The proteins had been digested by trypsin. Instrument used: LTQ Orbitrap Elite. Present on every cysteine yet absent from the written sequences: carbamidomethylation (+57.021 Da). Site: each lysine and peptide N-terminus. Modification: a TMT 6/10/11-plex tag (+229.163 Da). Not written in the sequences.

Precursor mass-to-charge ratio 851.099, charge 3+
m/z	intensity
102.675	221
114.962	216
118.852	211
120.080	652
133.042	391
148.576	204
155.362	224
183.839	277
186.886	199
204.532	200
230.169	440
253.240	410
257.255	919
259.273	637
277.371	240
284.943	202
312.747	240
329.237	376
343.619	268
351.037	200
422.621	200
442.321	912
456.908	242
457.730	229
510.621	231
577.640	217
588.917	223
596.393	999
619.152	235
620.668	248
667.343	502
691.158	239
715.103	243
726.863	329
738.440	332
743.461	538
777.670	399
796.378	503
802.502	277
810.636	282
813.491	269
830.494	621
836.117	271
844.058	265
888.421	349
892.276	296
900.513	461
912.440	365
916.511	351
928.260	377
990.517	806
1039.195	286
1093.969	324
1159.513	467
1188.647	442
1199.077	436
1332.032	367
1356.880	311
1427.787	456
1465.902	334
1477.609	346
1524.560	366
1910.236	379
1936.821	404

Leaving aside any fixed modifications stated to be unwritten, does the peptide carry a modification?
No reportable modification.

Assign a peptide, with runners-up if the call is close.
- VIPGFSCVVGFDTFECMK | 99%

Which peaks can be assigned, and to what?
immonium F at 120.080; immonium C(cam) at 133.042; cleaved tag at 230.169; b1 at 329.237; b2 at 442.321; b4 at 596.393; y3 at 667.343; b5 at 743.461; y4 at 796.378; a6 at 802.502; b6 at 830.494; b7 at 990.517; y7 at 1159.513; b9 at 1188.647

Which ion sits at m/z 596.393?
The ion b4 gives the peak at m/z 596.393; it corresponds to the first 4 residues (VIPG), charge 1+.

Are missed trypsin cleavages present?
None.

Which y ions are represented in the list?
y3, y4 and y7.